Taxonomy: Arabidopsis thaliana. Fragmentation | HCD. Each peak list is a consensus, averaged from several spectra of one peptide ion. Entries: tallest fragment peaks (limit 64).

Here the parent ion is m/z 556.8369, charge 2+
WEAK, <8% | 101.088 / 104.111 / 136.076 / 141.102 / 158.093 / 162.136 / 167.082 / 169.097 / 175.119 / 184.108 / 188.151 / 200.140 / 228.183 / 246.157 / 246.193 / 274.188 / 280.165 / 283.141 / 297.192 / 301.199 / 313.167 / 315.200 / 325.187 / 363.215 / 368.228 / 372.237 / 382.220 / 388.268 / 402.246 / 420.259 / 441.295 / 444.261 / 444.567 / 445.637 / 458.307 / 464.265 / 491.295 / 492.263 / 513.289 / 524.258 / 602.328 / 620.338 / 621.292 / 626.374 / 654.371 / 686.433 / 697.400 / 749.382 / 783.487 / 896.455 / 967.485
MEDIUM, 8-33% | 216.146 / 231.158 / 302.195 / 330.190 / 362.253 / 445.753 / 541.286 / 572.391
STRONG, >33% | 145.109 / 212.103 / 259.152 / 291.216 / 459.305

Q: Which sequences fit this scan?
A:
1. (itraq4)-NAPNIPAK(itraq4) (0.99)

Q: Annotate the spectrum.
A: 459.305 is y3, 291.216 is y1, 145.109 is tag ion, 259.152 is b1, 212.103 is int. PN, 362.253 is y2, 541.286 is b4, 330.190 is b2, 231.158 is a1, 302.195 is a2, 572.391 is y4, 783.487 is y6, 325.187 is int. PNI, 626.374 is a5, 441.295 is y3-H2O, 654.371 is b5, 524.258 is b4-NH3, 283.141 is int. APN, 184.108 is int. PN-CO, 141.102 is int. AP-CO, 169.097 is int. AP, 513.289 is a4, 274.188 is y1-NH3, 313.167 is b2-NH3, 686.433 is y5